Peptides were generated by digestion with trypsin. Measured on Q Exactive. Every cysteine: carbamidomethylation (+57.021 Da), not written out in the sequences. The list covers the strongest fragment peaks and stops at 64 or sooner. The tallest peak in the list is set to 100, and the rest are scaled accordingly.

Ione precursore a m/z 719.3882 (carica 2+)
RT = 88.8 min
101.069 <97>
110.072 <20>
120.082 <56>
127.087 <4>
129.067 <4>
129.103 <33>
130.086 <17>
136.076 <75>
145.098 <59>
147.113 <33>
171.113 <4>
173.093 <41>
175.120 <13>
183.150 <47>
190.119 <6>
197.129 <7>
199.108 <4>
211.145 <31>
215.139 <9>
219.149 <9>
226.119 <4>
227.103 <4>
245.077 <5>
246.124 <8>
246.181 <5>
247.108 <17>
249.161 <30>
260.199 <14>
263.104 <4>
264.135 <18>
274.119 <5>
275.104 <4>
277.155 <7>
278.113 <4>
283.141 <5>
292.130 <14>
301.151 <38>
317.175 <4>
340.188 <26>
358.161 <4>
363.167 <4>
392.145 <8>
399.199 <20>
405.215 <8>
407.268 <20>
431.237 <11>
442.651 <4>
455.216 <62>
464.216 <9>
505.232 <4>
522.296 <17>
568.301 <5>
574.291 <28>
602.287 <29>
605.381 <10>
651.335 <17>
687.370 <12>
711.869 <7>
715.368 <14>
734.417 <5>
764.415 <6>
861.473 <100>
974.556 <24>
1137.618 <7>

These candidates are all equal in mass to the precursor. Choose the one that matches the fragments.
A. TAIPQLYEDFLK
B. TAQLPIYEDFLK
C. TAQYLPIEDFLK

It is C, TAQYLPIEDFLK. Matches among the b and y ions: 6 for A, 8 for B and 13 for C.

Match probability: 99%
Peak identities:
immonium F 120.08
y(1)-H2O 129.10
y(1)-NH3 130.09
immonium Y 136.08
a(2) 145.10
y(1) 147.11
b(2) 173.09
int LP-CO 183.15
int LP 211.15
int ED 245.08
int YL-CO 249.16
y(2) 260.20
int DF 263.10
int QY-CO 264.14
int YL 277.16
b(3)-H2O 283.14
int QY 292.13
b(3) 301.15
int PIE 340.19
int IED 358.16
int AQY 363.17
int EDF 392.15
int QYL 405.22
y(3) 407.27
y(7)^2+ 431.24
int PIED 455.22
b(4) 464.22
int IEDF 505.23
y(4) 522.30
int PIEDF 602.29
y(5) 651.34
int PIEDFL 715.37
y(6) 764.42
y(7) 861.47
y(8) 974.56
y(9) 1137.62